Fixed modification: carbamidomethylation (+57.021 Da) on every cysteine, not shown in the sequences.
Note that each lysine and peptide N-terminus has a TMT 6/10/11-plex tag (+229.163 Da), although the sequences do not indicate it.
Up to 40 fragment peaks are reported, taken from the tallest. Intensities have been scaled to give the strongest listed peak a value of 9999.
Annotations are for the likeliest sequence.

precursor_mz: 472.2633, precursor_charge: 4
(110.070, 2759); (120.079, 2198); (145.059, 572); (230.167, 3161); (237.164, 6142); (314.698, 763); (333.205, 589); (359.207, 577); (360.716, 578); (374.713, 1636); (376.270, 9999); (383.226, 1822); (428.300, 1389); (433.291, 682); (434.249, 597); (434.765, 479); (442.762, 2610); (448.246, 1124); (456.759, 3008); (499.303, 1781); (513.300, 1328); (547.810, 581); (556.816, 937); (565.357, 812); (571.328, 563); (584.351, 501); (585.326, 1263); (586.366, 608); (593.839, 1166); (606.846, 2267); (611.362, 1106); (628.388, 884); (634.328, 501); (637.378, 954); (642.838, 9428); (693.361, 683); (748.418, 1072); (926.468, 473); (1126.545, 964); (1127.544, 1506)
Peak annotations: y_1 376.270 | b_9^2 642.838 | y_2^2 237.164 | cleaved tag 230.167 | b_5^2 456.759 | imm. H 110.070 | imm. F 120.079 | b_4^2 383.226 | b_4-NH3^2 374.713 | b_6^2 513.300 | b_8^2 585.326 | b_5-NH3^2 448.246 | b_3-NH3 611.362 | b_4-NH3 748.418 | b_7^2 556.816 | b_3 628.388 | b_3^2 314.698 | b_7-H2O^2 547.810 | b_1 359.207 | internal SG 145.059 | y_3-H2O 584.351 | b_9-NH3^2 634.328
Best match: ELRHFISGDEPK
Confidence: very high
Backbone bonds with an ion: 10 of 11; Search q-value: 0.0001; Species: Mus musculus; Neutral mass: 1885.024 Da; Order taken from the database: L2-R3

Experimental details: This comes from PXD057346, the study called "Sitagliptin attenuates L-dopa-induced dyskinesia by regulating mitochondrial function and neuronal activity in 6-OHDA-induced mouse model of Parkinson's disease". The sample comes from Mus musculus. Sample conditions: run type: fraction series; material: striatum; mixed conditions: vehicle + L-dopa and sitagliptin + L-dopa; fraction: fraction 01. Cleavage enzyme: trypsin. Peptides were fragmented with HCD and the spectra were recorded on Orbitrap Exploris 240.